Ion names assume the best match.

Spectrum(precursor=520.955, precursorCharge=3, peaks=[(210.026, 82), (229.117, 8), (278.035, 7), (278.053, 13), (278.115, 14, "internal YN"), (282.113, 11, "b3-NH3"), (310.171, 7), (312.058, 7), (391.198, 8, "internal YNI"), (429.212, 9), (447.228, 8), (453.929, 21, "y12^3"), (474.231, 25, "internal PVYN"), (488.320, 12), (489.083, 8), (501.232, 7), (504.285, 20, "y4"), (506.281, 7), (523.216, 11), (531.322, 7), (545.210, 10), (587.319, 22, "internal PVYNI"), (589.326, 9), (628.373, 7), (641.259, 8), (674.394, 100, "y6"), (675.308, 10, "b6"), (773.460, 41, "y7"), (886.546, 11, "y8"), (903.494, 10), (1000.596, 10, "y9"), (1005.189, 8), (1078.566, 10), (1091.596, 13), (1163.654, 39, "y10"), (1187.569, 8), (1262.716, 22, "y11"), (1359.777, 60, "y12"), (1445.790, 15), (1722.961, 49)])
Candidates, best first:
1. NSPVYNIVVANSRK, probability 99%
Modified residues: none | Elemental formula: C68H113N21O21 | Backbone bonds with an ion: 8 of 13 | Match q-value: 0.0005 | Protein match: Small ribosomal subunit protein bS16m (MRPS16, Q02608) | Protein positions: 17-30 | Neutral mass: 1559.843 Da

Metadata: The analysed material came from Saccharomyces cerevisiae. Recorded for this sample: material: mitochondria. enzyme=trypsin. Acquired on impact II. Fragment peaks have been charge-reduced to 1+ wherever their charge could be determined.